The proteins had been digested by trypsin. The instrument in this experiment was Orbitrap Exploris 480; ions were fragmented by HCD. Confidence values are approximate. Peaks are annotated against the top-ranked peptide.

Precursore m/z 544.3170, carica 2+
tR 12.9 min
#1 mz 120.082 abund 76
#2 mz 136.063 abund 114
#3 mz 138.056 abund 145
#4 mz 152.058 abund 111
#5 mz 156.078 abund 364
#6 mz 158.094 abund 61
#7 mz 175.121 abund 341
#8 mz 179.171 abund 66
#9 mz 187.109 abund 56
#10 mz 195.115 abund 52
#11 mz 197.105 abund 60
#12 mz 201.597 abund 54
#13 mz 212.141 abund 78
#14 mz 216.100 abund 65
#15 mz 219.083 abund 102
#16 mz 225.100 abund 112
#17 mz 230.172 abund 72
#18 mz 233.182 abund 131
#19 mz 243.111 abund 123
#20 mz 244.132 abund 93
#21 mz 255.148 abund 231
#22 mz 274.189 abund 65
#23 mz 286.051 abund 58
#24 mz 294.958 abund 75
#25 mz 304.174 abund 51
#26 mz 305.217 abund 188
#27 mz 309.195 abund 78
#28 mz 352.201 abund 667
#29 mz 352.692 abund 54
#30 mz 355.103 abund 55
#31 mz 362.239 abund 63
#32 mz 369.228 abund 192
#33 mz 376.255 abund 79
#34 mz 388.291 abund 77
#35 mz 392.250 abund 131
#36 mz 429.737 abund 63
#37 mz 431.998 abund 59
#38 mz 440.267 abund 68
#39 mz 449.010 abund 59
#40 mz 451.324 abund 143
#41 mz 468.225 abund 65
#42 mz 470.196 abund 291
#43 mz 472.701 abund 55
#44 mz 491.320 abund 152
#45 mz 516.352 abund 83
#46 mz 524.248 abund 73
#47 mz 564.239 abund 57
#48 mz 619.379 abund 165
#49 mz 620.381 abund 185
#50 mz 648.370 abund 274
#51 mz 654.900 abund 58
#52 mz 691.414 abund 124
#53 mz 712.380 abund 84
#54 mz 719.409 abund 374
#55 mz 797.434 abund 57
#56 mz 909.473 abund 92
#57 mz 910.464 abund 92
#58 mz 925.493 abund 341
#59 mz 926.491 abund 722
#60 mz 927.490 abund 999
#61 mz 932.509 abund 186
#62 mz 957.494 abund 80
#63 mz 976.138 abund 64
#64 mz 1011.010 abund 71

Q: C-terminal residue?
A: R, arginine.

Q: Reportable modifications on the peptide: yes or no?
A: Yes, record a TMTpro tag on the N-terminus.

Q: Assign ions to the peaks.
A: y1 +R at 175.121; y3 +PP at 369.228; y4 +A at 440.267; y8 at 712.380; b1 +[TMTpro]-A at 376.255; b5 at 648.370; b6 +A at 719.409; y1-NH3 at 158.094; y2-NH3 at 255.148; y3-NH3 at 352.201; a6 at 691.414; int. SGA at 216.100; tag ion at 305.217

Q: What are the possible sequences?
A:
1. [TMTpro]-ASGAGAPPR (0.95)

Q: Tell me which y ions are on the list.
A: y1, y3, y4 and y8.

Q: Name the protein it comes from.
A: Glutamate receptor ionotropic, kainate 5 (Grik5, Q61626), residues 943 to 951.